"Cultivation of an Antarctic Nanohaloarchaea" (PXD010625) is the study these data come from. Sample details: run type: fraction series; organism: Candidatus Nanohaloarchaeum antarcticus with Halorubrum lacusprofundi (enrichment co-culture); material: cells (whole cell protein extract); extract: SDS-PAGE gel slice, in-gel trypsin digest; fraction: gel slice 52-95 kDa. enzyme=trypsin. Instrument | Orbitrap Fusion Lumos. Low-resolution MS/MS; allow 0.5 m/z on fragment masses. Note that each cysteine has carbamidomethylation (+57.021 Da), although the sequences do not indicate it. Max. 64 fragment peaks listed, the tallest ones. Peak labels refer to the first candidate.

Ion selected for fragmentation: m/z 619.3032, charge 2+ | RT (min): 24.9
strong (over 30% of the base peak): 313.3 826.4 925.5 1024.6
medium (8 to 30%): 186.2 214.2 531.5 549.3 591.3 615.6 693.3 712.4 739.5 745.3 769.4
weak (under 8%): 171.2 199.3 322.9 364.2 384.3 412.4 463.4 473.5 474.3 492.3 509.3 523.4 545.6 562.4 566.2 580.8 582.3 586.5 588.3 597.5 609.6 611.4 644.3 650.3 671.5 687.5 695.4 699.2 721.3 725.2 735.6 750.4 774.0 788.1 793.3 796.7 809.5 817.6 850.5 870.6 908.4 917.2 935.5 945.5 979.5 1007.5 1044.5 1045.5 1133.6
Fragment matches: y3 +CGK (364.2); y4 +Q (492.3); y5 +G (549.3); y6 +Y (712.4); y7 +G (769.4); y8 +G (826.4); y9 +V (925.5); y9²⁺ (463.4); y10 +V (1024.6); y11²⁺ +V (562.4); b2 +NV (214.2); b3 +V (313.3); b4 +V (412.4); y4-H2O (474.3); y6-NH3 (695.4); y8-NH3 (809.5); y9-NH3 (908.4); y10-NH3 (1007.5); b6-NH3 (509.3); b7-H2O (671.5); a4 (384.3); a2 or y2-H2O (186.2)
Possible peptides: {"NVVVGGYGQCGK": 0.99}
Mass error: -0.2 ppm
Cleavages seen: 9 of 11
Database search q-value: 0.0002
Order not shown by the fragments: C10-K12